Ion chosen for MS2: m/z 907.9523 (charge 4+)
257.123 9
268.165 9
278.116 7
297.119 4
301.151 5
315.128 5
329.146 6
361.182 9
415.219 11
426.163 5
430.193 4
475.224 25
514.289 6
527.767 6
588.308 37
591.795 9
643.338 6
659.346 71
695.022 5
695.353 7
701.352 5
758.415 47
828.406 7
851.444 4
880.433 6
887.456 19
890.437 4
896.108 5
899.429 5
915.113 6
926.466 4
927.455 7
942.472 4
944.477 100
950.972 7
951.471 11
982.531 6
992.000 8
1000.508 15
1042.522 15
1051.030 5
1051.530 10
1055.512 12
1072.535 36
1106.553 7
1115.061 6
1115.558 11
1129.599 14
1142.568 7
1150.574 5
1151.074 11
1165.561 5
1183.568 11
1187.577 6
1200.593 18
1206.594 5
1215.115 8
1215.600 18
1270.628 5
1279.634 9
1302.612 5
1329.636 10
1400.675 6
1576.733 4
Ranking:
#1 LTAEVENAKCQNSKLEAAVTQAEQQGEVALNDAR - 99%
Monoisotopic mass: 3627.7799 Da | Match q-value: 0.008 | Measured neutral mass: 3627.780 Da
Labelled peaks: y3 (361.18), y4 (475.22), y5 (588.31), y6 (659.35), y7 (758.42), y8 (887.46), y9 (944.48), y10 (1072.54), y11 (1200.59), y12 (1329.64), y13 (1400.68), b4 (415.22), b5 (514.29), b8 (828.41), b11 (1187.58), b18^2 (950.97), b19^2 (1000.51), b20^2 (1051.03), b21^2 (1115.06), b22^2 (1150.57), y9-H2O (926.47), y9-NH3 (927.46), y10-NH3 (1055.51), y10-H2O^2 (527.77), y11-NH3 (1183.57), y11-H2O^2 (591.80), b3-H2O (268.17), b19-NH3^2 (992.00), b20-NH3^2 (1042.52), b21-NH3^2 (1106.55), b23-NH3^2 (1206.59), int QQ (257.12), int ENA-H2O (297.12), int TQA (301.15), int ENA (315.13), int QAE (329.15), int TQAE (430.19), b18^2 isotope (951.47), b20^2 isotope (1051.53), b21^2 isotope (1115.56), b22^2 isotope (1151.07)

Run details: The study's record names Homo sapiens and Mus musculus. The digestion used trypsin. Spectrometer: Q Exactive.